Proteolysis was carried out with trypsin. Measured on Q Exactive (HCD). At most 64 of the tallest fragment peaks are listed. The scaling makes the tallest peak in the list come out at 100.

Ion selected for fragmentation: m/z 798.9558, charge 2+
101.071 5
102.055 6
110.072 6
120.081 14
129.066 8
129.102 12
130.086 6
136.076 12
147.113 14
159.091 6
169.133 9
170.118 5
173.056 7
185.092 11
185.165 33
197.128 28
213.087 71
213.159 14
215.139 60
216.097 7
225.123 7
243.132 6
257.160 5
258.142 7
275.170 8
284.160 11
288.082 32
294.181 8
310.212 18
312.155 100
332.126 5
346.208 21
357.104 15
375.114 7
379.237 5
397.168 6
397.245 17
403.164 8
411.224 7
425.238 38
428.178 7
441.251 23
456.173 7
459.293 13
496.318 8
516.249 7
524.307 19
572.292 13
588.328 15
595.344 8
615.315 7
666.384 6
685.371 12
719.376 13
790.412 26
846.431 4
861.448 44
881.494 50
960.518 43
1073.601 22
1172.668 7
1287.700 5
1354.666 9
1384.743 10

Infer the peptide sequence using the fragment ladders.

Precursor m/z 798.9558 at 2+ works out to 1595.897 Da neutral mass.

Reading from the C-terminal end, the y series starts at water plus a proton (19.018):
y1 147.113: +128.095 = K
y2 275.170: +128.057 = Q
y3 346.208: +71.038 = A
y4 459.293: +113.085 = L/I
y5 588.328: +129.035 = E
y6 719.376: +131.048 = M
y7 790.412: +71.036 = A
y8 861.448: +71.036 = A
y9 960.518: +99.070 = V
y10 1073.601: +113.083 = L/I
y11 1172.668: +99.067 = V
y12 1287.700: +115.032 = D
y13 1384.743: +97.043 = P
Interval from the last y ion to the full peptide (MH+): 212.16 = a gap that fits L/I + V (order open)

The b-ion series, read from the N-terminus, with a start of 1.007 (one proton):
b2 213.159: +212.152 = a gap that fits L/I + V (order open)
b3 310.212: +97.053 = P
b4 425.238: +115.026 = D
b5 524.307: +99.069 = V

From these steps alone: [212.152]PDVLVAAMELAQK. Read L as L or I.

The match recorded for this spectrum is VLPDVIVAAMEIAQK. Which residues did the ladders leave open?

The gap of 212.152 is VL, calculated 212.152.
Calculated mass 1595.896 Da; observed 1595.897 Da.

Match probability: 0.99
Fragment matches: y1 (147.11) | y2 (275.17) | y3 (346.21) | y4 (459.29) | y5 (588.33) | y6 (719.38) | y7 (790.41) | y8 (861.45) | y9 (960.52) | y10 (1073.60) | y11 (1172.67) | y12 (1287.70) | y13 (1384.74) | b2 (213.16) | b3 (310.21) | b4 (425.24) | b5 (524.31) | y1-H2O (129.10) | y1-NH3 (130.09) | y2-H2O (257.16) | y2-NH3 (258.14) | a2 (185.17) | a4 (397.25) | int. PDV (312.16) | int. AME (332.13) | int. AAME (403.16) | int. PDVIVA (595.34) | imm. Q (101.07) | imm. E (102.06)